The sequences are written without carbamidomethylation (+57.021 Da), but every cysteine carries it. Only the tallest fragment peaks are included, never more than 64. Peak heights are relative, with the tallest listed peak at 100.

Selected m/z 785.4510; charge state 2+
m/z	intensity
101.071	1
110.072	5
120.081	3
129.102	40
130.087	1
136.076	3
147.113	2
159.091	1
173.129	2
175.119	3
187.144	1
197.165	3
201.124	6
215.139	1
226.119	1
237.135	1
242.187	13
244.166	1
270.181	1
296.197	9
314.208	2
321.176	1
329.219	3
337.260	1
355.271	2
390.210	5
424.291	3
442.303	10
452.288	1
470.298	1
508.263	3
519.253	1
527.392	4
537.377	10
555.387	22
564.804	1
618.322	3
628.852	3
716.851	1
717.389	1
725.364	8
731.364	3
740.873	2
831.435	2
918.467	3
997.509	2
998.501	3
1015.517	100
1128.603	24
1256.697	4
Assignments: [(173.13, "a2+"), (175.12, "y1+"), (201.12, "b2+"), (242.19, "LK internal"), (296.20, "b3-H2O+"), (314.21, "b3+"), (329.22, "SLK internal"), (355.27, "LKL internal"), (390.21, "y4+"), (424.29, "b4-H2O+"), (442.30, "b4+"), (508.26, "y10++"), (519.25, "y5+"), (527.39, "a5+"), (537.38, "b5-H2O+"), (555.39, "b5+"), (564.80, "y11++"), (618.32, "y6+"), (628.85, "y12++"), (717.39, "y7+"), (831.44, "y8+"), (918.47, "y9+"), (997.51, "y10-H2O+"), (998.50, "y10-NH3+"), (1015.52, "y10+"), (1128.60, "y11+"), (1256.70, "y12+")]
Sequence: LSLKLPSNVVEGSAR [99%]
Formula: C68H120N20O22
Calculated mass: 1568.8886 Da
Precursor mass error: -0.7 ppm
Share of listed intensity explained: 74%
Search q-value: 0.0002
Precursor neutral mass: 1568.887 Da

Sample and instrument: Peptides were generated by digestion with trypsin. Tandem mass spectra were obtained on Q Exactive HF-X.